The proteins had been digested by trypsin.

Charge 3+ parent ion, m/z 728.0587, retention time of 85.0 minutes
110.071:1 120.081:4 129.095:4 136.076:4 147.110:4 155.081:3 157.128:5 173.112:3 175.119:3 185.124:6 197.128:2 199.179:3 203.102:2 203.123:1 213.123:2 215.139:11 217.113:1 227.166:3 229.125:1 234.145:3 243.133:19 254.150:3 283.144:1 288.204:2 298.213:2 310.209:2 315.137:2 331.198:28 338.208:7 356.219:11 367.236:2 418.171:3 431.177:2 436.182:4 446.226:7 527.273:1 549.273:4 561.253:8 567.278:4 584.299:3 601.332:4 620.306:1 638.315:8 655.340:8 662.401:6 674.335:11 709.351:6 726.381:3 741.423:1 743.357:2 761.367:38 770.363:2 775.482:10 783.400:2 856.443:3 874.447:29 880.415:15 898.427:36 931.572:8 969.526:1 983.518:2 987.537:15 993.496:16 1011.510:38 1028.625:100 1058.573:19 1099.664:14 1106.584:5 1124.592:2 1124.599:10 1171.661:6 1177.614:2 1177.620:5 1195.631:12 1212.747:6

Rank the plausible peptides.
QPGSTLAAGDILAILSLDDPSK
Confidence: confident

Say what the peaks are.
147.110 y1+ +K
234.145 y2+ +S
331.198 y3+ +P
446.226 y4+ +D
561.253 y5+ +D
674.335 y6+ +L
761.367 y7+ +S
874.447 y8+ +L
987.537 y9+ +I
1058.573 y10+ +A
1171.661 y11+ +L
283.144 b3+ +QPG
584.299 b6+ +STL
655.340 b7+ +A
726.381 b8+ +A
783.400 b9+ +G
898.427 b10+ +D
1011.510 b11+ +I
1124.592 b12+ +L
1195.631 b13+ +A
743.357 y7-H2O+
856.443 y8-H2O+
969.526 y9-H2O+
567.278 b6-NH3+
638.315 b7-NH3+
709.351 b8-NH3+
880.415 b10-H2O+
993.496 b11-H2O+
1106.584 b12-H2O+
1177.620 b13-H2O+
983.518 a11+
155.081 internal-PG
197.128 internal-TL-H2O
215.139 internal-TL
298.213 internal-ILA
431.177 internal-SLDD
Probable co-eluting peptide: ELLAPGVLFNLIR (2+), giving y1+ 175.119, b2+ 243.133, y2+ 288.204, b3+ 356.219, y5+ 662.401, y6+ 775.482, y8+ 931.572, y9+ 1028.625, y10+ 1099.664, y11+ 1212.747